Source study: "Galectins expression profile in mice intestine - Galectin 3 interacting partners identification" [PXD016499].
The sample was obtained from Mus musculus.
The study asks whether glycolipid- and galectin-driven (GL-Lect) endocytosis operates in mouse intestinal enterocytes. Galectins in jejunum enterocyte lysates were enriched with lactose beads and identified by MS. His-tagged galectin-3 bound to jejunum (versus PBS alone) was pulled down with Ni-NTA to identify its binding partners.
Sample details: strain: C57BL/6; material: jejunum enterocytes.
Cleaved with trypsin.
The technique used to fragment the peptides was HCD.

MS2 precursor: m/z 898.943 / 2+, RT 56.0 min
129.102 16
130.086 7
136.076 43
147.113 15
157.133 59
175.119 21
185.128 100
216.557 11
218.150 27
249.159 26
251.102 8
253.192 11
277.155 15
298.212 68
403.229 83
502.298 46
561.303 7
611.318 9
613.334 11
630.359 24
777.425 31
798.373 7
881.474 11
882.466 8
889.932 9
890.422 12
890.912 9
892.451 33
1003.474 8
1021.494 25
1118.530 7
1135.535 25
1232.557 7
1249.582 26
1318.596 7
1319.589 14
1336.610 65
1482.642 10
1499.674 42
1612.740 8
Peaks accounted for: 147.113 [y1] | 218.150 [y2] | 403.229 [y4] | 502.298 [y5] | 630.359 [y6] | 777.425 [y7] | 892.451 [y8] | 1021.494 [y9] | 1135.535 [y10] | 1249.582 [y11] | 1336.610 [y12] | 1499.674 [y13] | 185.128 [b2] | 298.212 [b3] | 129.102 [y1-H2O] | 130.086 [y1-NH3] | 613.334 [y6-NH3] | 1003.474 [y9-H2O] | 1232.557 [y11-NH3] | 1318.596 [y12-H2O] | 1319.589 [y12-NH3] | 1482.642 [y13-NH3] | 798.373 [y14-NH3++] | 157.133 [a2] | 889.932 [p-H2O++] | 890.422 [p-NH3++] | 249.159 [int IY-CO] | 251.102 [int YS] | 277.155 [int IY] | 136.076 [immonium Y]
Putative IDs:
- AIIYSNNEDFQVGQAK (confidence 99%)
Calculated mass: 1795.8741 Da
Intensity explained: 89%
Bonds covered: 13 of 15
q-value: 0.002
Source protein: Transketolase (Tkt, P40142)
Species: Mus musculus
Neutral mass: 1795.871 Da
Order not shown by the fragments: A1-I2, G13-Q14